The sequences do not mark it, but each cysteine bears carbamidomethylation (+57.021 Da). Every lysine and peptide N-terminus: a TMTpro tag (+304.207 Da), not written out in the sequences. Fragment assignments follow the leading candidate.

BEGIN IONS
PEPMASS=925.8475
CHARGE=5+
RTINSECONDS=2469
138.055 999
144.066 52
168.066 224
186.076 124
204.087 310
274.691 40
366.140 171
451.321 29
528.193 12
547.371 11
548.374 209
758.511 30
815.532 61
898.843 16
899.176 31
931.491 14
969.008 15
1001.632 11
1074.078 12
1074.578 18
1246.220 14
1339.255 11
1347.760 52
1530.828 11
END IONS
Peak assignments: y1 +K = 451.321; y2 +P = 548.374; y2²⁺ = 274.691; y4 +PL = 758.511; y5 +G = 815.532; y7 +SV = 1001.632; HexNAc fragment = 138.055; HexNAc fragment = 144.066; HexNAc-2H2O = 168.066; HexNAc-H2O = 186.076; HexNAc = 204.087; HexHexNAc = 366.140; Hex2HexNAc = 528.193; Y1³⁺ = 898.843; Y4³⁺ = 1074.578; Y0²⁺ = 1246.220; Y1²⁺ = 1347.760; Y1³⁺+i = 899.176
Match: LHINHNNLTESVGPLPK, glycosylated (about 2134 Da of glycan, composition uncertain) (prob. 0.90)
Measured neutral mass: 4624.201 Da

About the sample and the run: Sample source (organism): Homo sapiens. Conditions of this sample: material: aortic valve leaflet; extract: guanidine HCl extract, glycopeptide enriched (HILIC-Z); multiplexed groups: control valve, noncalcified and calcified regions of diseased valve, pooled reference. Digestion was done with trypsin. Acquisition: HCD on Orbitrap Ascend.